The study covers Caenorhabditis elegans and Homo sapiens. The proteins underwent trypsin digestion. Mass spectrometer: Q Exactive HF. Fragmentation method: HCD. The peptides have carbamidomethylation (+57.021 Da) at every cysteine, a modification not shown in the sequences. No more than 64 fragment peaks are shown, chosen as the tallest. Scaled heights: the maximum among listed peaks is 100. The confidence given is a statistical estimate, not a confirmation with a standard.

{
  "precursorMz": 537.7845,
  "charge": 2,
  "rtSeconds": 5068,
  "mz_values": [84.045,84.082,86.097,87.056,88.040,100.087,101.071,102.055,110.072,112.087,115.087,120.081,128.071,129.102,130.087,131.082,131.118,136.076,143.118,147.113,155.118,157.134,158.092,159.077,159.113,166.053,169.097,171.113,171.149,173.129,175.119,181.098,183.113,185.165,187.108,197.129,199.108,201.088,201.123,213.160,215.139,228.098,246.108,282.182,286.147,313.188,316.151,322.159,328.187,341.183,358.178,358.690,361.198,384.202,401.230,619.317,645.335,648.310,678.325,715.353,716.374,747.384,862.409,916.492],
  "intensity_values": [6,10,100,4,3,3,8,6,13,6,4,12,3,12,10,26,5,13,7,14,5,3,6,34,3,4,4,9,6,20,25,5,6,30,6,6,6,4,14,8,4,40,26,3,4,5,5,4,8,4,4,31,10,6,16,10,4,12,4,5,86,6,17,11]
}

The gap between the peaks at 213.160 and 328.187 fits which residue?
A gap of 115.027 fits aspartate (D), residue mass 115.027.

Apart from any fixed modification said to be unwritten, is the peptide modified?
No, nothing to report.

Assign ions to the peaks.
y1 (175.119); y2 (361.198); y5 (648.310); y6 (747.384); y7 (862.409); b2 (213.160); b3 (328.187); y1-NH3 (158.092); a2 (185.165); Imm-E-H2O (84.045); Imm-L/I (86.097); Imm-D (88.040); Imm-E (102.055); Imm-R-NH3 (112.087)

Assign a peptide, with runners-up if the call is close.
  LVDVGTEWR: 99%

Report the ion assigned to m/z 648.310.
It is y5 at m/z 648.310: the last 5 residues (GTEWR), charge 1+.

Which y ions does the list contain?
y1, y2, y5, y6 and y7.